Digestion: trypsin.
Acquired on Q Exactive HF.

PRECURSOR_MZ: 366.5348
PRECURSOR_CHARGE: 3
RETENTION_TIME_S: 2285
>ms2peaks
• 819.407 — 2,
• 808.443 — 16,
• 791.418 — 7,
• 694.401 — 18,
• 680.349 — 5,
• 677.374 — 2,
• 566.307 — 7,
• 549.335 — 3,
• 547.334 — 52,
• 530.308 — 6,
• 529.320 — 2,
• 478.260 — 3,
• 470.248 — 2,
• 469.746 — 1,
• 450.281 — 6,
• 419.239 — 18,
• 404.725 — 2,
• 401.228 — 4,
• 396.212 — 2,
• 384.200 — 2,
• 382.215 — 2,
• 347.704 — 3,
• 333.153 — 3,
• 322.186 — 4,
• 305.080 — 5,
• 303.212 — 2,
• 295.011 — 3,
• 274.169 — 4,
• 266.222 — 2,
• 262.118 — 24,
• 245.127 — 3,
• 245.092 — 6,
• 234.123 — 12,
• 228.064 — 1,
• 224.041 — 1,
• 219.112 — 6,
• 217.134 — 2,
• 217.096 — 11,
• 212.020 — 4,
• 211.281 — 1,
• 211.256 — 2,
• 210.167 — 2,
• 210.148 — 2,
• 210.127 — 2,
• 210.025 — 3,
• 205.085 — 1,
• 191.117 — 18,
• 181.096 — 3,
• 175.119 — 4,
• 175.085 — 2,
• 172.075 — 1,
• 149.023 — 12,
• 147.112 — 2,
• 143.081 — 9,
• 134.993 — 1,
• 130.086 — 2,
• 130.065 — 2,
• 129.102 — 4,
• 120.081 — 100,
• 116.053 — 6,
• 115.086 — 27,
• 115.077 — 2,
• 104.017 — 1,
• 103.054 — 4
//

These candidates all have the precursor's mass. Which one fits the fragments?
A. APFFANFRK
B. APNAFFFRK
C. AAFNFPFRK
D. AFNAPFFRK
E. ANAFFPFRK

(C)
Matched b and y ions: 3 for A, 3 for B, 11 for C, 7 for D and 7 for E.

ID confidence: 0.99
Interpreted peaks:
115.086  a2
120.081  imm F
129.102  y1-H2O
130.086  y1-NH3
143.081  b2
147.112  y1
191.117  int. AF-CO
217.134  y3-NH3++
219.112  int. AF
234.123  int. FN-CO
245.127  int. FP
262.118  int. FN
274.169  y4++
303.212  y2
333.153  int. AFN
347.704  y5++
396.212  y6-NH3++
401.228  int. PFR
404.725  y6++
450.281  y3
469.746  y7-NH3++
478.260  y7++
529.320  y4-H2O
530.308  y4-NH3
547.334  y4
677.374  y5-NH3
694.401  y5
791.418  y6-NH3
808.443  y6